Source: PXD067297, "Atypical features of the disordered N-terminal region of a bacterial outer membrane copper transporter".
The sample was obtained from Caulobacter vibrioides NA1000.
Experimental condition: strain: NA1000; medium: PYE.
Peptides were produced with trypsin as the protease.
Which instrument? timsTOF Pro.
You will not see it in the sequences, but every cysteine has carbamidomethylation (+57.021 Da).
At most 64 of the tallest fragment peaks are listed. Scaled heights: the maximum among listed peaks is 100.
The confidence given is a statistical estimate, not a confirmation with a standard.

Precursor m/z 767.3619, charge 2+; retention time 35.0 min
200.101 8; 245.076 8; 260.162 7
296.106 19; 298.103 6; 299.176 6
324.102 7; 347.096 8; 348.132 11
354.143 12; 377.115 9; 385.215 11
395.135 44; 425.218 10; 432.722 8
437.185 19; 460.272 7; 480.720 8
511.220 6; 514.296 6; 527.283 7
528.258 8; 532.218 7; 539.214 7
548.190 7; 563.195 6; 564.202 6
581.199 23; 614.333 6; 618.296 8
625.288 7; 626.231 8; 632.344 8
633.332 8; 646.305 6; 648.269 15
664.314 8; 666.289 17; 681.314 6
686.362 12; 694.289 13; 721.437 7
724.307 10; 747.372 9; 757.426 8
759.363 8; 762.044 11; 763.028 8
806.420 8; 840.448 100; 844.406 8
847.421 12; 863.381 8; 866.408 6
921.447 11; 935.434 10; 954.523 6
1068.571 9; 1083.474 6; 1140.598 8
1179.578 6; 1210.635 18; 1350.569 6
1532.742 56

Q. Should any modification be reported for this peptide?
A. None to report.

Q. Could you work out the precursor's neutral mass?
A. The neutral mass is 1532.709 Da, from (m/z − 1.00728) × 2.

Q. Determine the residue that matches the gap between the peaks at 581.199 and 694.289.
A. They sit 113.090 apart, and that matches leucine or isoleucine (L/I) (residue mass 113.084).

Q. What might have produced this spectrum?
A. CYAADLPGPEEALK (high, 99%)

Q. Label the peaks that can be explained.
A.
mz,ion
460.272,y4
686.362,y6
840.448,y8
1068.571,y10
1210.635,y12
324.102,b2
395.135,b3
581.199,b5
694.289,b6
563.195,b5-H2O
296.106,a2
666.289,a6